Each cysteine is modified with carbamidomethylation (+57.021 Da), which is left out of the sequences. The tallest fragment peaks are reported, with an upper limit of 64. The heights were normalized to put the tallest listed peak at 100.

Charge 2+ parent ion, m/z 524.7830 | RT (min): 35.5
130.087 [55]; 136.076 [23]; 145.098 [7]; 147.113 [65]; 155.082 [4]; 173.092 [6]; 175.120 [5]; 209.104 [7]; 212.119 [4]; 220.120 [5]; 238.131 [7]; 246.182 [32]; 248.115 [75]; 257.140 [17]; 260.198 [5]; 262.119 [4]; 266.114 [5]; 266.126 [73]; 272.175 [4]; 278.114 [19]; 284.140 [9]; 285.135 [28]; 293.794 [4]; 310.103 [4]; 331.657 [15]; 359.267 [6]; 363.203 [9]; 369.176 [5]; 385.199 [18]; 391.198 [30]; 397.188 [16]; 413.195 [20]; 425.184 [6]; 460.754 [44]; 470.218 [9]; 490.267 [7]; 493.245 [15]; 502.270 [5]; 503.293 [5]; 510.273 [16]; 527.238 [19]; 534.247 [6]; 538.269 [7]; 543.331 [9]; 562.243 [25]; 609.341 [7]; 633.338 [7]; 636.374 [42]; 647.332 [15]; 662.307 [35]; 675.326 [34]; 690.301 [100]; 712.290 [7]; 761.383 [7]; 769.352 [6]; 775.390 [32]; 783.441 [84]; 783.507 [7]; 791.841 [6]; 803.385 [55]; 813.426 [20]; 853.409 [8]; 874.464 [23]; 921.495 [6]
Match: GAHFGGYLVK 0.99
Monoisotopic mass: 1047.5502 Da
Mass error: +1.2 ppm
Cleavages seen: 8 of 9
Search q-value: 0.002
Measured neutral mass: 1047.551 Da
Cleavage: one end was not made by the enzyme
Order not fixed by the main ion series: G1-A2
Annotation: 130.087 (y1-NH3) | 136.076 (immonium Y) | 147.113 (y1) | 209.104 (int(AH)) | 238.131 (a3) | 246.182 (y2) | 248.115 (b3-H2O) | 257.140 (int(HF-CO)) | 262.119 (int(FGG)) | 266.126 (b3) | 278.114 (int(GGY)) | 285.135 (int(HF)) | 359.267 (y3) | 385.199 (a4) | 391.198 (int(GGYL)) | 413.195 (b4) | 425.184 (int(FGGY)) | 460.754 (y8²⁺) | 470.218 (b5) | 527.238 (b6) | 636.374 (y6) | 662.307 (a7) | 690.301 (b7) | 775.390 (a8) | 783.441 (y7) | 803.385 (b8)

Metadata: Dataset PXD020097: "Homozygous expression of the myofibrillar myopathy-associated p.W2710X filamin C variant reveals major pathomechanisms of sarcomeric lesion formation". The sample comes from Mus musculus. Sample conditions: material: soleus muscle fiber sarcoplasm, laser-microdissected; extract: tryptic digest. Proteins were digested with trypsin. Data were collected on Q Exactive.